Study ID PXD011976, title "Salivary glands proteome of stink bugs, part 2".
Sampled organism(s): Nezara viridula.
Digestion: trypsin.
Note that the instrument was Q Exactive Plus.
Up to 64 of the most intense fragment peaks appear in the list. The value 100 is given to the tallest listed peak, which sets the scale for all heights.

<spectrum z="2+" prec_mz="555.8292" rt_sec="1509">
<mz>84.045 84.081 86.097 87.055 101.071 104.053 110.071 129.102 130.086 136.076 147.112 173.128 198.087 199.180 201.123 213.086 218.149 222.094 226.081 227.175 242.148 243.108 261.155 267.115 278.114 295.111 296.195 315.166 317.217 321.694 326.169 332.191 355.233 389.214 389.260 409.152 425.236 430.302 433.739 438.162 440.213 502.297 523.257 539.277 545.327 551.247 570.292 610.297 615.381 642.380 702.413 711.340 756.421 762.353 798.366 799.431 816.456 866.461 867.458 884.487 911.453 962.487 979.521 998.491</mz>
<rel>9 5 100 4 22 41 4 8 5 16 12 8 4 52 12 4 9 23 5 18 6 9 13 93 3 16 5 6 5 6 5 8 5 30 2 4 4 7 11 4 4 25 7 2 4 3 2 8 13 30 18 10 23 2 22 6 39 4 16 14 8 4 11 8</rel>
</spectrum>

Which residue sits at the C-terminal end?
K = lysine.

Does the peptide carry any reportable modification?
No.

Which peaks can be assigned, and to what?
84.045 → immonium Q-NH3
84.081 → immonium K-NH3
86.097 → immonium L/I
87.055 → immonium N
101.071 → immonium Q
129.102 → y1-H2O+
130.086 → y1-NH3+
147.112 → y1+
199.180 → a2+
201.123 → y2-NH3+
218.149 → y2+
227.175 → b2+
317.217 → y3+
321.694 → y6++
326.169 → int. PDL
355.233 → b3+
425.236 → int. PDLV
430.302 → y4+
433.739 → y8-H2O++
440.213 → int. NPDL
545.327 → y5+
642.380 → y6+
756.421 → y7+
867.458 → y8-NH3+
884.487 → y8+

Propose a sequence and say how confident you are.
- LLQNPDLVAK [99%]
Further peaks fit a co-eluting peptide: MYNSLIGAGGK, charge 2, m/z 555.78; its peaks: y3+ 261.155, b2+ 295.111, y4+ 332.191, y5+ 389.214, b3+ 409.152, y6+ 502.297, y7+ 615.381, y8+ 702.413, y9+ 816.456, y10+ 979.521